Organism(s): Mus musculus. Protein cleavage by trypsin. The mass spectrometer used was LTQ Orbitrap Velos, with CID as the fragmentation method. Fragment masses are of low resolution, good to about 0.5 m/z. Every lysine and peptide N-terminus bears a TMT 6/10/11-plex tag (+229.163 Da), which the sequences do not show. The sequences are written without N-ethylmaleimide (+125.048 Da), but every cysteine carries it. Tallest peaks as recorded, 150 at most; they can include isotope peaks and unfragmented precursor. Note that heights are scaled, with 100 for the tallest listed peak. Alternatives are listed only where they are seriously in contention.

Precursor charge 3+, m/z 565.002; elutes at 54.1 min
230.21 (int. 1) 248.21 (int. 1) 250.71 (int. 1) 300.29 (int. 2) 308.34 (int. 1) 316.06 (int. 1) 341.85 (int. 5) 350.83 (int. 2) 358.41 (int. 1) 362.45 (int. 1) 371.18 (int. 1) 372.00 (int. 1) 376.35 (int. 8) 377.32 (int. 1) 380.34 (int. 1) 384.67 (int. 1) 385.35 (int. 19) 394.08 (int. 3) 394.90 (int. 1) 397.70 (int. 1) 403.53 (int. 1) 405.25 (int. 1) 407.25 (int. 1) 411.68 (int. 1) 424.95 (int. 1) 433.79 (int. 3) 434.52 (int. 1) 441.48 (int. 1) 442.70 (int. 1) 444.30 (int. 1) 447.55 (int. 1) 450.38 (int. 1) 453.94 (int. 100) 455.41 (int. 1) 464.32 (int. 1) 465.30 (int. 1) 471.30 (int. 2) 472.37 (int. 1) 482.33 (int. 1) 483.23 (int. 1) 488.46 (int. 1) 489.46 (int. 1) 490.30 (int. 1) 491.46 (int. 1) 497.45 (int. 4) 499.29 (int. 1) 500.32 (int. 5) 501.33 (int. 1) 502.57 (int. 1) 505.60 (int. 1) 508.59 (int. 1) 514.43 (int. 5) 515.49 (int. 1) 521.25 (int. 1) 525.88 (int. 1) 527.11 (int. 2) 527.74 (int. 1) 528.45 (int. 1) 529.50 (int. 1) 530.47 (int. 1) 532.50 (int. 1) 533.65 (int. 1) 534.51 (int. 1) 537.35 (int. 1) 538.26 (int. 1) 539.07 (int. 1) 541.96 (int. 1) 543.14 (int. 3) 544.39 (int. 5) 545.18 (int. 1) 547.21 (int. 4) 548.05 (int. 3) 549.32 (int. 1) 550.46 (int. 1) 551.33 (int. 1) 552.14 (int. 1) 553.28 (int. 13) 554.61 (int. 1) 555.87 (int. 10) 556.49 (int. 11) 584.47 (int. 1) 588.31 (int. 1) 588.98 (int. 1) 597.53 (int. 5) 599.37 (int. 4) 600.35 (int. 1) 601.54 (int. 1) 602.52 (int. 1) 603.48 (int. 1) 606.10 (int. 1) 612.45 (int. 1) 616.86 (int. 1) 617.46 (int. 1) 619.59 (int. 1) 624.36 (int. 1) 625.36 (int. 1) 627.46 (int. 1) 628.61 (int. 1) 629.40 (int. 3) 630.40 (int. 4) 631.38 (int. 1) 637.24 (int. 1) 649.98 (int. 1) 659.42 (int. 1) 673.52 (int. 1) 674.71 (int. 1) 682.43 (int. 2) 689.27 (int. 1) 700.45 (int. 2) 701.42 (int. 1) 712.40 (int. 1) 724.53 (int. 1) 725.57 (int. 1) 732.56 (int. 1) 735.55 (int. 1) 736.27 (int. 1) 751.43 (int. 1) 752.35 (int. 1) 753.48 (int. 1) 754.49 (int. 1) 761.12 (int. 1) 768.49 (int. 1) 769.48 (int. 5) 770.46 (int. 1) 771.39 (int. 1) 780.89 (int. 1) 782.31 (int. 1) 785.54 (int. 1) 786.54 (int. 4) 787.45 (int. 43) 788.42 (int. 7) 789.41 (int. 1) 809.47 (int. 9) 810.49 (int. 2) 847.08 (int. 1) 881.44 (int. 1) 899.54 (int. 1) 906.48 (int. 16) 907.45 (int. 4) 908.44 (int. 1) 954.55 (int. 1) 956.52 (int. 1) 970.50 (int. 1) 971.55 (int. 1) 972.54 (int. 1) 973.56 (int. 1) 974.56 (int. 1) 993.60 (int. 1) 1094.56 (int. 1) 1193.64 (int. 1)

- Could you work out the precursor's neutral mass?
  Multiplying (m/z − 1.00728) by 3 gives a neutral mass of 1691.984 Da.

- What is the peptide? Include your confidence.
  #1 AGIQTSPPIVPLDR (secure)

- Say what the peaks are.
  385.35 [y(3)-18 or b(6)-18^2]; 433.79 [b(7)-18^2]; 453.94 [y(8)^2]; 471.30 [b(3)]; 472.37 [b(3) M+1]; 497.45 [y(9)^2]; 500.32 [y(4)]; 501.33 [y(4) M+1]; 597.53 [b(10)^2]; 682.43 [b(5)-18]; 700.45 [b(5)]; 701.42 [b(5) M+1]; 769.48 [b(6)-18]; 770.46 [b(6)-18 M+1]; 787.45 [b(6)]; 788.42 [b(6) M+1]; 809.47 [y(7)]; 810.49 [y(7) M+1]; 906.48 [y(8)]; 907.45 [y(8) M+1]